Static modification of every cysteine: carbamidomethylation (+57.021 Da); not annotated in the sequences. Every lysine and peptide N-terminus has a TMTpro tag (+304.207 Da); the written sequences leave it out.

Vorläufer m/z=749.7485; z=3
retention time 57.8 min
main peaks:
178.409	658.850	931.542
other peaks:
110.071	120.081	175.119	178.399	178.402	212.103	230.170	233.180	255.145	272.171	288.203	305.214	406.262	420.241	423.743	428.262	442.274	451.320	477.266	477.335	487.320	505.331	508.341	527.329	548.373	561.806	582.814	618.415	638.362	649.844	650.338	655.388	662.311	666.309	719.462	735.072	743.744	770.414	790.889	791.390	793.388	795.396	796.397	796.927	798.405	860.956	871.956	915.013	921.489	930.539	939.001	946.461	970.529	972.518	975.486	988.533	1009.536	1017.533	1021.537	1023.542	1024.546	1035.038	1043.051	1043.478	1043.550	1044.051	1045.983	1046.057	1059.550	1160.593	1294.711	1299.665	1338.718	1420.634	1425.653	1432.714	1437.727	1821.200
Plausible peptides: {"TVITPDPNLSIDQVGVPR, carrying a sodium ion in place of a proton (+21.982 Da) at an undetermined site": "very likely"}
Protein match: DNA-directed RNA polymerase II subunit RPB1 (POLR2A, P24928) | Location: 365-382
Fragment ions: 175.119: y1 | 272.171: y2 | 428.262: y4 | 527.329: y5 | 655.388: y6 | 770.414: y7 | 970.529: y9 | 1294.711: y12 | 871.956: y16^2 | 921.489: y17^2 | 406.262: b1 | 505.331: b2 | 618.415: b3 | 719.462: b4 | 255.145: y2-NH3 | 638.362: y6-NH3 | 487.320: b2-H2O | 477.335: a2 | 743.744: prec-H2O^3 | 305.214: tag ion

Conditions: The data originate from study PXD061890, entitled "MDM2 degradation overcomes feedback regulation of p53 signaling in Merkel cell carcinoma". Sample from Homo sapiens. Proteolytic enzyme: trypsin. Instrument = Orbitrap Fusion Lumos; fragmentation = HCD.